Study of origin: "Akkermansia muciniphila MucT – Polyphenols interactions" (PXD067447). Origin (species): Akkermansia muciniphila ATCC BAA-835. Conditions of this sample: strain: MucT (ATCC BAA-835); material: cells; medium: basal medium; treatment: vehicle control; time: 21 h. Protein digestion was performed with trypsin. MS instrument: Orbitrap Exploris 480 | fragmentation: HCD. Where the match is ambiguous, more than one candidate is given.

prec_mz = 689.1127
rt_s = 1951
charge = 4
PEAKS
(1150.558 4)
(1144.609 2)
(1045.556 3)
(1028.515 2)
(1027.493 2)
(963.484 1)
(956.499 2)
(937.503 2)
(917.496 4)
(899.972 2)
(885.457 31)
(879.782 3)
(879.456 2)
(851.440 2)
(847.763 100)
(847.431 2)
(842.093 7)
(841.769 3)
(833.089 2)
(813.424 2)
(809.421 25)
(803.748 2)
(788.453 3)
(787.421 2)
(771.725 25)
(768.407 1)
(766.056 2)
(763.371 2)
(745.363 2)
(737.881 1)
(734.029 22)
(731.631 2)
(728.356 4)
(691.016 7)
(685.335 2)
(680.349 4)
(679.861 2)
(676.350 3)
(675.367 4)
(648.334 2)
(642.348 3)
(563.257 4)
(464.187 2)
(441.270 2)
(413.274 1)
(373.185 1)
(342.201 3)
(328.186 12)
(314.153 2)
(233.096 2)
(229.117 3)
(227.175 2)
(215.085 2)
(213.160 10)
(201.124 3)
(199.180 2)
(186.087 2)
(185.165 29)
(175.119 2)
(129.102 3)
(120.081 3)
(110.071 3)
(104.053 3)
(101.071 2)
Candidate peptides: {"VLDLLEQSTEARDRVEANTKYFR": "confident, 99%"}
Formula: C119H193N35O40 | Monoisotopic mass: 2752.4144 Da | Mass error: +2.6 ppm | Matched intensity: 75% | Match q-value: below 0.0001 | Protein's organism: Akkermansia muciniphila | Precursor neutral mass: 2752.422 Da | Stretches of unproven order: S8-E10, A11-D13, R14-V15, E16-F22
Fragment annotation:
101.071,imm(Q)
120.081,imm(F)
175.119,y1
185.165,a2
186.087,int. AN
199.180,int. LL-CO
201.124,int. LD-CO
213.160,b2
227.175,int. LL
229.117,int. LD
328.186,b3
342.201,int. LDL
413.274,a4
441.270,b4
642.348,y10++
648.334,y16+++
691.016,y17+++
734.029,y18+++
771.725,y19+++
809.421,y20+++
813.424,y13++
847.763,y21+++
885.457,y22+++
1028.515,y8